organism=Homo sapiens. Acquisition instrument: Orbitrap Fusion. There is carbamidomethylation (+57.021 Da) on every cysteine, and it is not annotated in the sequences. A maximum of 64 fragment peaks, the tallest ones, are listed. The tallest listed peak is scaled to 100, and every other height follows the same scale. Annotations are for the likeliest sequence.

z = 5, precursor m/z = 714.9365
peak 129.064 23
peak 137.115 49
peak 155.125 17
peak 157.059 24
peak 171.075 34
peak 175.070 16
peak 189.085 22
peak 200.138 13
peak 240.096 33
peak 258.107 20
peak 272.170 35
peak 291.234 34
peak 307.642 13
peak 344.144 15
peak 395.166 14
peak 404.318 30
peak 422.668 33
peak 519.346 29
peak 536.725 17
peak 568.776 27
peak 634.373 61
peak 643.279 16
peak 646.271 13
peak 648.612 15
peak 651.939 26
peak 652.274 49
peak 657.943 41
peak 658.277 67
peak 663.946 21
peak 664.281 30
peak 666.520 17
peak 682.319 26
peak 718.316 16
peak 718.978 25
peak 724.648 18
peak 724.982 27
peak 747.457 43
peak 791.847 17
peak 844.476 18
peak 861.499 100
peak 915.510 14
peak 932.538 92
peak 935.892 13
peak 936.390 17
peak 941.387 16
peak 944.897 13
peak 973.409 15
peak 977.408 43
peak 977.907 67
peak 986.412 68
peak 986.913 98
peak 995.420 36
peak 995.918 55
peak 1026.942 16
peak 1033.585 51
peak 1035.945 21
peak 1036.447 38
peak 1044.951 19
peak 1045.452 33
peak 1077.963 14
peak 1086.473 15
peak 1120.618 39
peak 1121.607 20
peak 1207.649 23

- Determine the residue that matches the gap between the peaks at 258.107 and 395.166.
  The gap comes to 137.059. The residue that fits is histidine (H), residue mass 137.059.

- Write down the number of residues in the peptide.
  33 residues in total.

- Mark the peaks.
  y7 at 861.50; b18-H2O++ M+1 at 986.91; y8 at 932.54; b18-H2O++ at 986.41; y5 at 634.37; b18++ M+1 at 995.92; y9 at 1033.59; y1-H2O at 137.12; y6 at 747.46; y10 at 1120.62; b19-NH3++ at 1036.45; b18++ at 995.42; int TS-H2O at 171.08; y2 at 291.23; b19++ M+1 at 1045.45; b2-H2O at 240.10; b7-H2O++ at 422.67; b18+++ M+1 at 664.28; y3 at 404.32; y4 at 519.35; int SS-H2O at 157.06; y11 at 1207.65; int TS at 189.09; b18+++ at 663.95; b19-H2O++ at 1035.95; b2 at 258.11; y10 M+1 at 1121.61; b19++ at 1044.95; y7-NH3 at 844.48; b17-H2O++ M+1 at 936.39; b9-H2O++ at 536.73; y1 at 155.13; int SS at 175.07; int DLD at 344.14; b20-H2O++ at 1086.47; y8-NH3 at 915.51; b3 at 395.17; b17-H2O++ at 935.89; b17++ at 944.90; b11++ at 646.27

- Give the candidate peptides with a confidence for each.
  EQHQHSDLDSNQTHSSGTVTSSSSTANIDDLK[+8.0142]K[+8.0142]
Estimated probability: 99%

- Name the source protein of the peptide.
  Cytoskeleton-associated protein 5 (CKAP5, Q14008), residues 1990 to 2022.

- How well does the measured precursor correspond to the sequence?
  The error is +0.7 ppm, given a calculated m/z of 714.9360.

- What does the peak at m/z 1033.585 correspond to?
  Peak at m/z 1033.585, assigned y9: the last 9 residues (TANIDDLKK), charge 1+.

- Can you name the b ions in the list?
  b2, b3, b11, b17, b18 and b19.